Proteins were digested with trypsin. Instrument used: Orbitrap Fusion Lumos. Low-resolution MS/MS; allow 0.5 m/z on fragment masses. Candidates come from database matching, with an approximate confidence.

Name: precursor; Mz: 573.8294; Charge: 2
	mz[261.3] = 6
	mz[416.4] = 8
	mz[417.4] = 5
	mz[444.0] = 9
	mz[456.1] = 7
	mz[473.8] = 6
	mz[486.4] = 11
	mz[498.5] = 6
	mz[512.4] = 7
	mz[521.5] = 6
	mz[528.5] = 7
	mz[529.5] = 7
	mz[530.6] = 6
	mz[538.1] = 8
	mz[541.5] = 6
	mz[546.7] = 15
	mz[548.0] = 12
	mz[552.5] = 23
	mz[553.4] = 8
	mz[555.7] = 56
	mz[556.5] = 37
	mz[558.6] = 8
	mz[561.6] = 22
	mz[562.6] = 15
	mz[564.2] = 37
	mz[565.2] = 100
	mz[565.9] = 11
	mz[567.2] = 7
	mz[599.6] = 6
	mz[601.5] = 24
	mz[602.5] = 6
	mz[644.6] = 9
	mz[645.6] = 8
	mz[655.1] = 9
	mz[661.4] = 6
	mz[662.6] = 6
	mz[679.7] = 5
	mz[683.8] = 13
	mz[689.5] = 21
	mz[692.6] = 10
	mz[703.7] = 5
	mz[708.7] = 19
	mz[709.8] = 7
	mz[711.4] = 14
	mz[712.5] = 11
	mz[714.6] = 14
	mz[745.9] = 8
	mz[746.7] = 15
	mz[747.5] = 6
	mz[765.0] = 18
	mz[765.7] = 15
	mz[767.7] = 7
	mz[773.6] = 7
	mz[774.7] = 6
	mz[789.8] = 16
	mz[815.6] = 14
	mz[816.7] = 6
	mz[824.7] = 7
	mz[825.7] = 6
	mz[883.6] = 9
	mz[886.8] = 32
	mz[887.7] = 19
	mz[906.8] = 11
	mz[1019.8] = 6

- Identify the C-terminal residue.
  Arginine, symbol R.

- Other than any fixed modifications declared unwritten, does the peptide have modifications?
  No modifications to list.

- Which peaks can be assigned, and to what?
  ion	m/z
y4+	486.4
y5+	601.5
y6+	714.6
y7+	815.6
y8+	886.8
y8++	444.0
b2+	261.3
b6+	661.4
b5-H2O+	528.5
p-H2O++	565.2
y5+ 13C	602.5
y7+ 13C	816.7
y8+ 13C	887.7

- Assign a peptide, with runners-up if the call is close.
  LFATLDPITR (near certain)

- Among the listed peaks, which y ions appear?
  y4, y5, y6, y7 and y8.

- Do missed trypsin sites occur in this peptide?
  None.

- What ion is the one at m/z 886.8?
  m/z 886.8 is identified as y8+, representing the last 8 residues (ATLDPITR), charge 1+.